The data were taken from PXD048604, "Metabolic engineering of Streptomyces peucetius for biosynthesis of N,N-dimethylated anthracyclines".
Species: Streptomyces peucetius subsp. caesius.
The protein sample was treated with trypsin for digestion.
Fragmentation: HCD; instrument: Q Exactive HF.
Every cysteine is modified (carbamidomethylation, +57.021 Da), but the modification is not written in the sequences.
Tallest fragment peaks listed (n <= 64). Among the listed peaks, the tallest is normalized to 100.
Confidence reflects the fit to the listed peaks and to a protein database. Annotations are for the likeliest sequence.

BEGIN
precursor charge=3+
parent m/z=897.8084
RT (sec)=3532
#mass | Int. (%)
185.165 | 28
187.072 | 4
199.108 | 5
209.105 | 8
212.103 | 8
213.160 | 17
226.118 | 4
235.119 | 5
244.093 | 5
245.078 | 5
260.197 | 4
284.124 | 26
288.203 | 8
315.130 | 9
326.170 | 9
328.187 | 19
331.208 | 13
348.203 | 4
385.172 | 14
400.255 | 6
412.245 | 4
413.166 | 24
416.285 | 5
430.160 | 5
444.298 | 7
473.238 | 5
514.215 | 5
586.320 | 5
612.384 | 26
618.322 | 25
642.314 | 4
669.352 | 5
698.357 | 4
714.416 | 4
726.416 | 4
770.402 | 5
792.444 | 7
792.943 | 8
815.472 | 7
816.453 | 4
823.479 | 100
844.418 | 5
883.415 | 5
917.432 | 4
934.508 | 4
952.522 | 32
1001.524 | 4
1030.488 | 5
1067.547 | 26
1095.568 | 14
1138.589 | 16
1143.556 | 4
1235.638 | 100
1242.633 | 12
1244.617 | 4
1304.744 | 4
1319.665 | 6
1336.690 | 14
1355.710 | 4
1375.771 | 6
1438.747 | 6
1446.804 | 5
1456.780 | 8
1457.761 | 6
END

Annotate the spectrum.
y3+ +GVR 331.208
y4+ +L 444.298
y6+ +PA 612.384
y7+ +N 726.416
y8+ +P 823.479
y8++ 412.245
y9+ +E 952.522
y10+ +D 1067.547
y11+ +A 1138.589
y12+ +P 1235.638
y12++ 618.322
y13+ +T 1336.690
b2+ +VL 213.160
b3+ +D 328.187
b7+ 642.314
b8+ +K 770.402
b11+ +PLD 1095.568
b12+ +F 1242.633
b13+ +L 1355.710
b14+ +T 1456.780
y9-H2O+ 934.508
y13-NH3+ 1319.665
b13-H2O++ 669.352
b14-H2O+ 1438.747
a2+ 185.165
internal DA 187.072
internal TP 199.108
internal PN 212.103
internal DAG 244.093
internal DE 245.078
internal PAD 284.124
internal DAGA 315.130
internal PLD 326.170
internal TPAD 385.172
internal PADE 413.166
internal PLDF 473.238
internal PLDFL 586.320

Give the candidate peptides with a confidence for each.
VLDAGADKPLDFLTPADEPNPALGVR - 0.99

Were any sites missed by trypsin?
No missed sites.

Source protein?
Phosphoenolpyruvate-protein phosphotransferase (ptsP, A0ABY6I2E0), residues 326 to 351.